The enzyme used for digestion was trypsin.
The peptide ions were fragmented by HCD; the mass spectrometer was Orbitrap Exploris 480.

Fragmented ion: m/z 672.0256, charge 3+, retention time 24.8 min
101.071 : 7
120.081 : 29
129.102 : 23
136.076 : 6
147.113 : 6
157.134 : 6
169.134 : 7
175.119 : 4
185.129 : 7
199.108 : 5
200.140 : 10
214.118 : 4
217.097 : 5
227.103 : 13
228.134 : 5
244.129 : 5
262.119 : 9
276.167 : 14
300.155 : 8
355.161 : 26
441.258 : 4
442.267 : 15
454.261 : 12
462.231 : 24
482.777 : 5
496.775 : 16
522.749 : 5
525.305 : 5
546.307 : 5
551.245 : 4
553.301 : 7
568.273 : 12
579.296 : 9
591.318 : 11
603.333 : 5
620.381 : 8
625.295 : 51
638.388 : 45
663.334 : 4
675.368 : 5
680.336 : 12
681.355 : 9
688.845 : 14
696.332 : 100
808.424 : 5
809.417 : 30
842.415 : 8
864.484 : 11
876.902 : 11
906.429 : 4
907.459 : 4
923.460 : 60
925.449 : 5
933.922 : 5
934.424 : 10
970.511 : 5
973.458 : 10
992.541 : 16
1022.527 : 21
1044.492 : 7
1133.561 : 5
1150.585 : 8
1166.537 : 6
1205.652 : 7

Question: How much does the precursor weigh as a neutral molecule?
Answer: The expression (m/z − 1.00728) × 3 evaluates to 2013.055 Da.

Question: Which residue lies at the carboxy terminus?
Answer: It is arginine (R).

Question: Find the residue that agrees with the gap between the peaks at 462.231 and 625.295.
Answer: Here the gap is 163.064, a match for tyrosine (Y) with its residue mass of 163.063.

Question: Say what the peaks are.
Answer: 696.332 -> y6, 923.460 -> y8, 625.295 -> y5, 638.388 -> b6, 809.417 -> y7, 355.161 -> PEQ internal, 462.231 -> y4, 1022.527 -> y9, 992.541 -> b9, 496.775 -> b9^2+, 442.267 -> b4, 688.845 -> y12^2+, 276.167 -> y2, 227.103 -> EP internal, 568.273 -> PEQVN internal, 680.336 -> y12-NH3^2+, 864.484 -> b8, 200.140 -> AK internal, 681.355 -> PEQVNI internal, 842.415 -> y15-H2O^2+, 620.381 -> b6-H2O, 1150.585 -> y10, 101.071 -> imm Q, 185.129 -> b2, 1205.652 -> b11, 136.076 -> imm Y, 157.134 -> a2, 546.307 -> b10^2+, 1133.561 -> y10-NH3, 199.108 -> EP-CO internal, 603.333 -> b11^2+, 228.134 -> QV internal, 214.118 -> VN internal, 175.119 -> y1, 906.429 -> y8-NH3

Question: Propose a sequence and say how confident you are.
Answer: LAKEPVPEQVNIAYGETR
Assignment confidence: confident, 99%
Close rivals: none